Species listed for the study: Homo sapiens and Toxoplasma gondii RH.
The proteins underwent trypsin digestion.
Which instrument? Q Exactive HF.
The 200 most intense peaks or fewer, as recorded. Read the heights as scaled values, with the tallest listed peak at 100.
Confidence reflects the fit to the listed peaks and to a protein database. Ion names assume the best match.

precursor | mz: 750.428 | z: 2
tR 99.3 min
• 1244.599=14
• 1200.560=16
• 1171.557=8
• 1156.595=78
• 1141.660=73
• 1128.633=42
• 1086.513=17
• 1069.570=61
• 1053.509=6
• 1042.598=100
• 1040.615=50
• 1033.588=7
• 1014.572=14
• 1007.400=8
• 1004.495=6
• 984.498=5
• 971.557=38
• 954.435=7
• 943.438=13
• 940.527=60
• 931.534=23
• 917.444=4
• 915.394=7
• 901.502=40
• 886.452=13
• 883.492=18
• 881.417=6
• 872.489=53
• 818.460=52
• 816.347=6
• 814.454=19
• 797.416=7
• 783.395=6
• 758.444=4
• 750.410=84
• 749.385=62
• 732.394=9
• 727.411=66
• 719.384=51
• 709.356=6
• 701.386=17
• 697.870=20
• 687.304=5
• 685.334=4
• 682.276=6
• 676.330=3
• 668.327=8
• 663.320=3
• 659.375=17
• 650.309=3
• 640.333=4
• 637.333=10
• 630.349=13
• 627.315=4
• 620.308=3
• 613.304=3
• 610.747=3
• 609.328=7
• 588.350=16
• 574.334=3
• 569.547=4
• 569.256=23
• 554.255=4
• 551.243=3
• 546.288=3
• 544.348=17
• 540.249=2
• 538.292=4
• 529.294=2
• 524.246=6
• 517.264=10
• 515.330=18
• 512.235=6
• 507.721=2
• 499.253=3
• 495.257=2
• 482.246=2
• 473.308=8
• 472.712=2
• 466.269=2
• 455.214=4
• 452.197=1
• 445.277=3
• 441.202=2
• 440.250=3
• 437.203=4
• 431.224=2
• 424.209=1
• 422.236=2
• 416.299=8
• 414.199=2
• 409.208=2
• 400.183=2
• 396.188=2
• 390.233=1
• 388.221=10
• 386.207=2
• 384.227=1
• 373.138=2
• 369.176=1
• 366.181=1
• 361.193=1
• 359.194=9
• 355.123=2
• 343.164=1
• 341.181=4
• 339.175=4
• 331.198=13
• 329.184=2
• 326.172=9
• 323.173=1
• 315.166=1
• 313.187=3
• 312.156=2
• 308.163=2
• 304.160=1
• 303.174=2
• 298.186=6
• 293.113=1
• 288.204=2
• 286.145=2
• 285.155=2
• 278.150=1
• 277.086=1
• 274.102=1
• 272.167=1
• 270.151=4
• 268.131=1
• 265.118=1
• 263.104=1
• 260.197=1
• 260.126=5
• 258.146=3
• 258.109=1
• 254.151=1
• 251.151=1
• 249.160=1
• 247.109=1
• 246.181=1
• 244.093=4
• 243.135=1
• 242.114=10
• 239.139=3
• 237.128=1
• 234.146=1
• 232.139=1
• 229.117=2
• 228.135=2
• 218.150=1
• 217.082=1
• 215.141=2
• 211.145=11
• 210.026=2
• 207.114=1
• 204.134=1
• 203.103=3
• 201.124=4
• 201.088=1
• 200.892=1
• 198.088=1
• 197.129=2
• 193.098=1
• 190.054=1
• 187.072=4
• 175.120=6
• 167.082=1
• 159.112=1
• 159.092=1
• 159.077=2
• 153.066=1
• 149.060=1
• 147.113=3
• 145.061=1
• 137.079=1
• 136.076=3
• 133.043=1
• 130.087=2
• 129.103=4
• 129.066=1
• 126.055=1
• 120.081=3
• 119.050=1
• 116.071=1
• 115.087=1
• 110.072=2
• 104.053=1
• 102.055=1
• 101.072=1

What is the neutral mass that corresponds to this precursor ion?
That works out to 1498.841 Da: (m/z − 1.00728) × 2.

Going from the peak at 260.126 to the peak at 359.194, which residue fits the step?
Difference 99.068, in line with valine (V) (residue mass 99.068).

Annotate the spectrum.
147.11 y1 | 246.18 y2 | 473.31 y5 | 544.35 y6 | 659.38 y7 | 758.44 y8 | 872.49 y9 | 971.56 y10 | 1042.60 y11 | 1141.66 y12 | 203.10 b2 | 260.13 b3 | 359.19 b4 | 529.29 b6 | 129.10 y1-H2O | 130.09 y1-NH3 | 242.11 b3-H2O | 341.18 b4-H2O | 440.25 b5-H2O | 331.20 a4 | 228.14 GGI internal | 244.09 DAG internal | 258.15 TGV internal | 285.16 AVN internal | 313.19 VNV internal | 343.16 VDAG internal | 384.23 VAVN internal | 400.18 NVDA internal

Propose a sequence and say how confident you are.
TTGVVAVNVDAGGIVK
Estimated confidence: 99%
Alternative assignments: none

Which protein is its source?
Sedoheptulose-1,7 bisphosphatase, putative (BN1205_061570, B9PW60, Toxoplasma gondii), residues 163 to 178.

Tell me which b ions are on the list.
b2, b3, b4 and b6.